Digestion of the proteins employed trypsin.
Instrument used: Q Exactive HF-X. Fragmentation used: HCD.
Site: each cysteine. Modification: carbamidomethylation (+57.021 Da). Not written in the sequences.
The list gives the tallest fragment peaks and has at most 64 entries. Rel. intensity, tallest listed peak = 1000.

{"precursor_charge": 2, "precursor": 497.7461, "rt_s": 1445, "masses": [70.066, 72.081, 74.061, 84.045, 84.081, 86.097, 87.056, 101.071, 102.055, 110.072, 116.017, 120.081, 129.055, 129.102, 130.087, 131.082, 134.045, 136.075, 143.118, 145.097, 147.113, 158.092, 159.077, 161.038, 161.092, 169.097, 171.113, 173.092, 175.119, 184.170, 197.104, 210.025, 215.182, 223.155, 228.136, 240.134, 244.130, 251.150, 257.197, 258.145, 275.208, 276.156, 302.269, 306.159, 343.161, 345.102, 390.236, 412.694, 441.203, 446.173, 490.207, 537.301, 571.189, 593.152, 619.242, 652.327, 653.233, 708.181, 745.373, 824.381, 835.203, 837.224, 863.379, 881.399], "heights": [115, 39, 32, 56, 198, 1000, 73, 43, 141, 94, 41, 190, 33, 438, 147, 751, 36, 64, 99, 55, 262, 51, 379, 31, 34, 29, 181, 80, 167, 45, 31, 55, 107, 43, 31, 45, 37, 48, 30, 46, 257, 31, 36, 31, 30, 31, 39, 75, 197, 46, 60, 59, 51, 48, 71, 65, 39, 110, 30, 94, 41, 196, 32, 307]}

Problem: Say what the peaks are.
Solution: 147.113 [y(1)]; 275.208 [y(2)]; 390.236 [y(3)]; 537.301 [y(4)]; 652.327 [y(5)]; 824.381 [y(7)]; 412.694 [y(7) 2+]; 881.399 [y(8)]; 441.203 [y(8) 2+]; 171.113 [b(2)]; 228.136 [b(3)]; 343.161 [b(4)]; 129.102 [y(1)-H2O]; 130.087 [y(1)-NH3]; 257.197 [y(2)-H2O]; 863.379 [y(8)-H2O]; 143.118 [a(2)]; 244.130 [int DK]; 345.102 [int GGDD]; 84.081 [imm K-NH3]; 86.097 [imm L/I]; 120.081 [imm F]

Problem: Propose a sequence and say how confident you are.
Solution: LGGDDFDKK
Estimated probability: 99%

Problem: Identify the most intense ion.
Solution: Identity of m/z 86.097: imm L/I - the immonium ion of leucine or isoleucine.

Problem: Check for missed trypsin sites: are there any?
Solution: Cleavage was missed after K8, for a total of 1.